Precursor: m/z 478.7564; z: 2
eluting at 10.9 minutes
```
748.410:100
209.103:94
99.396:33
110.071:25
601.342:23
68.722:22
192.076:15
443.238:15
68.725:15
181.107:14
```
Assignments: 110.071 Imm-H, 181.107 a2, 209.103 b2, 443.238 y7^2, 601.342 y5, 748.410 y6
Assignment: AHFGQLQR
Est. probability: 0.90
Modifications: none
Calculated monoisotopic mass: 955.4988 Da
Matched intensity: 76%
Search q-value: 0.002
Protein match: Histone chaperone asf1a-B (asf1ab, Q7T0M6)
Precursor neutral mass: 955.498 Da

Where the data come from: Sample: Xenopus laevis. Proteolytic enzyme: trypsin. Mass spectrometer: Q Exactive Plus.